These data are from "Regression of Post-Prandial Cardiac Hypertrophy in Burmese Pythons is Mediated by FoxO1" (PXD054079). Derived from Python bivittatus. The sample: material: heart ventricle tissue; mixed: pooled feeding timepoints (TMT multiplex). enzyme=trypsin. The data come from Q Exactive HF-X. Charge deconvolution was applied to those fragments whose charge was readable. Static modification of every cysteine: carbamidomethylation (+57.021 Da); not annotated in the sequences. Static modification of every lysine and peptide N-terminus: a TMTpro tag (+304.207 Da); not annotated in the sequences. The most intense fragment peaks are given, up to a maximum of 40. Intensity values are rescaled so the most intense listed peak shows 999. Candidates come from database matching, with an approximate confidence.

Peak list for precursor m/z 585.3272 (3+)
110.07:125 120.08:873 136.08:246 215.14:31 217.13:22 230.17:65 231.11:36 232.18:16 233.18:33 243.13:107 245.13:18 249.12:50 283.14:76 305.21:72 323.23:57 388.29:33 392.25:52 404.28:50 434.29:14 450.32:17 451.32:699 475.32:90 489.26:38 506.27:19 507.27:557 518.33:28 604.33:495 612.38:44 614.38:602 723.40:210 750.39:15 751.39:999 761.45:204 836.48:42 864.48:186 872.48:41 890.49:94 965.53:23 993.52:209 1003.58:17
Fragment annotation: 120.08 [imm(F)], 136.08 [imm(Y)], 215.14 [int. LE-CO], 217.13 [int. PF-CO], 243.13 [int. LE], 245.13 [int. PF], 305.21 [whole tag], 392.25 [b1+], 434.29 [y1-NH3+], 451.32 [y1+], 489.26 [b2-H2O+], 507.27 [b2+], 604.33 [b3+], 614.38 [y2+], 723.40 [a4+], 751.39 [b4+], 761.45 [y3+], 836.48 [a5+], 864.48 [b5+], 872.48 [y4-H2O+], 890.49 [y4+], 965.53 [a6+], 993.52 [b6+], 1003.58 [y5+]
Candidate: SDPFLEFYK
P(correct): 0.99
PTMs: only the fixed ones; Chemical formula: C72[13C]14H126N12[15N]4O22; Matched intensity: 89%; Backbone bonds with an ion: 8 of 8; Measured neutral mass: 1752.960 Da